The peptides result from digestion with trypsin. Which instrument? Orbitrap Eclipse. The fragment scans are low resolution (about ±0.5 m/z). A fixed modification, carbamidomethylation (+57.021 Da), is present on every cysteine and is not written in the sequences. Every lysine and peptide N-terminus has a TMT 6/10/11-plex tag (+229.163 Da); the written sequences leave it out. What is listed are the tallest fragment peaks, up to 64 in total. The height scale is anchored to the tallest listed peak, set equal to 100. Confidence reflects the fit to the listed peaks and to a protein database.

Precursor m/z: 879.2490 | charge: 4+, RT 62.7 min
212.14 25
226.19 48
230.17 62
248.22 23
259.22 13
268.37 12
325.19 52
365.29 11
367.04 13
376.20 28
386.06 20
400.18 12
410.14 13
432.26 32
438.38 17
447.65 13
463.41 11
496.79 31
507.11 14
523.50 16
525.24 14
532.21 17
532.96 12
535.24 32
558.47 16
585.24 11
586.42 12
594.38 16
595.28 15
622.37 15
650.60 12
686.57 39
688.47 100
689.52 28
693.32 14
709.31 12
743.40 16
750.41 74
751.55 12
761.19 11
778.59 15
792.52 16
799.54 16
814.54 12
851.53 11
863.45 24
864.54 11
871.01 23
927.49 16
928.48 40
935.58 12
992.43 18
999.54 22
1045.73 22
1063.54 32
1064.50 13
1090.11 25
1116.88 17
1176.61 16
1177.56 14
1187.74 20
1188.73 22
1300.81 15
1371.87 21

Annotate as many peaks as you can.
376.20 y1 +K, 463.41 y2 +S, 688.47 y4 +PQ, 1045.73 y5 +K, 523.50 y5++, 1187.74 y7 +AA, 1300.81 y8 +L, 1371.87 y9 +A, 686.57 y9++, 778.59 y11++ +AL, 871.01 y13++ +NA, 927.49 y14++ +I, 535.24 b3 +M[Oxidation]SA, 622.37 b4 +S, 750.41 b5 +Q, 863.45 b6 +L, 432.26 b6++, 992.43 b7 +E, 496.79 b7++, 1063.54 b8 +A, 1176.61 b9 +L, 935.58 b15-H2O++, 594.38 y7++ or a4, 689.52 y4 13C, 751.55 b5 13C, 864.54 b6 13C, 1064.50 b8 13C, 1177.56 b9 13C

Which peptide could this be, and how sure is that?
1. M[Oxidation]SASQLEALCPQVINAALALAAKPQSK (prob. 0.99)

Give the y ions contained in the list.
y1, y2, y4, y5, y7, y8, y9, y11, y13 and y14.

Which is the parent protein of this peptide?
Catenin alpha-1 (Ctnna1, P26231), residues 452 to 478.

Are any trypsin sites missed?
Zero missed sites.